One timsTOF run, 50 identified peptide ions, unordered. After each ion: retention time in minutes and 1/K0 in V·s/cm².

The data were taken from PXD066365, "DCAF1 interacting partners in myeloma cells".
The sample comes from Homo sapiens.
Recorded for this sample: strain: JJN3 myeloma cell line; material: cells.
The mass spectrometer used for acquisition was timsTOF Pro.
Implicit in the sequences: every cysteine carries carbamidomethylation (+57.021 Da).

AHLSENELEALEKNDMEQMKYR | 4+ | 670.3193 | 75.8 min | 0.911
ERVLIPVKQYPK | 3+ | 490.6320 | 47.2 min | 0.833
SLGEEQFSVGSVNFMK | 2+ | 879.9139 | 91.8 min | 1.063
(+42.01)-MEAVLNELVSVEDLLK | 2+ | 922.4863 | 119.5 min | 1.178
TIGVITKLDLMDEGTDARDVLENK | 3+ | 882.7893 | 93.5 min | 1.016
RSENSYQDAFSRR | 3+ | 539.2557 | 36.9 min | 0.809
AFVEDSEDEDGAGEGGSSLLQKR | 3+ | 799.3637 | 63.6 min | 1.021
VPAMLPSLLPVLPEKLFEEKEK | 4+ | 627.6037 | 106.7 min | 0.876
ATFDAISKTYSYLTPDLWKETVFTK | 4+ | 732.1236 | 105.8 min | 0.942
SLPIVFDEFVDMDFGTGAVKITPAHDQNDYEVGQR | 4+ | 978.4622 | 108.9 min | 1.080
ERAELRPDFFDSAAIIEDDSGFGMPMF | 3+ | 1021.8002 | 113.9 min | 1.027
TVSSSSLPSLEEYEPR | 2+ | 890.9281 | 81.7 min | 1.067
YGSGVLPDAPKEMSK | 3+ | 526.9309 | 55.3 min | 0.826
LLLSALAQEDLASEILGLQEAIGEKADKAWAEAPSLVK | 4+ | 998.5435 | 117.9 min | 1.142
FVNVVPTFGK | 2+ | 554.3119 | 78.9 min | 0.849
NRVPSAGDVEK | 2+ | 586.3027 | 32.5 min | 0.877
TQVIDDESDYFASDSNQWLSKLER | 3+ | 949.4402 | 99.1 min | 0.982
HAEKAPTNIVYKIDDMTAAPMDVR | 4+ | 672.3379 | 79.5 min | 0.944
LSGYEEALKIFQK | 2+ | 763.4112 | 88.5 min | 1.059
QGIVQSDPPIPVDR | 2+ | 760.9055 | 67.4 min | 0.995
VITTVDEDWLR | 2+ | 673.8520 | 84.1 min | 0.957
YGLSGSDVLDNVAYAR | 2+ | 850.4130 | 87.2 min | 1.110
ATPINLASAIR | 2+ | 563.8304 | 71.8 min | 0.853
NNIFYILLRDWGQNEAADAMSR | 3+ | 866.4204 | 111.7 min | 0.952
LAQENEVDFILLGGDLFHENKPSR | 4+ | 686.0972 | 102.1 min | 0.885
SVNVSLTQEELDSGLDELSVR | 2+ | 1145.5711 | 99.4 min | 1.207
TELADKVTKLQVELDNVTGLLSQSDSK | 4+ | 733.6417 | 103.2 min | 0.971
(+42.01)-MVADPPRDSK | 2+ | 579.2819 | 41.6 min | 0.898
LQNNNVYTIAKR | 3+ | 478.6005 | 41.5 min | 0.764
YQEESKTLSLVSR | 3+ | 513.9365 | 51.0 min | 0.789
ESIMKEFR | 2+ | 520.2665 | 47.2 min | 0.849
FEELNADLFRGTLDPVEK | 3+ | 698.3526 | 94.6 min | 0.878
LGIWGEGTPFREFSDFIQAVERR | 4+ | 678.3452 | 113.7 min | 0.870
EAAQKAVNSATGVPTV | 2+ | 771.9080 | 55.2 min | 0.996
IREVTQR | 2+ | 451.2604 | 34.4 min | 0.792
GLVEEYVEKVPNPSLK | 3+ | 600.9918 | 83.7 min | 0.811
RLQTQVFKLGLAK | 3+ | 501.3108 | 60.4 min | 0.774
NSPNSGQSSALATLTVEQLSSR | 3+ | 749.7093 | 86.5 min | 0.982
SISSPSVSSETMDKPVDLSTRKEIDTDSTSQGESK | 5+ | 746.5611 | 63.4 min | 0.933
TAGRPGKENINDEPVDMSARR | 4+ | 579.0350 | 39.1 min | 0.858
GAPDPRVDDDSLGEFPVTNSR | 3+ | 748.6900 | 73.9 min | 0.870
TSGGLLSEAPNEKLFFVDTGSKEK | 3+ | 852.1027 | 86.6 min | 1.080
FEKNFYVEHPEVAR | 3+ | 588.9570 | 53.0 min | 0.850
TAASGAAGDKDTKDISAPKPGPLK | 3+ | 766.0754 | 41.0 min | 1.011
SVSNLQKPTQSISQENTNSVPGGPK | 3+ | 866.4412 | 53.7 min | 0.928
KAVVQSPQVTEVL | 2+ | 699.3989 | 71.1 min | 0.952
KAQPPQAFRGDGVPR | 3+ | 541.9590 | 38.7 min | 0.823
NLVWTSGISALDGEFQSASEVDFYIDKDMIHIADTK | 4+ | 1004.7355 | 114.9 min | 1.121
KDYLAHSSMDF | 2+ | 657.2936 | 60.7 min | 0.919
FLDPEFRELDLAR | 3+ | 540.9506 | 90.7 min | 0.795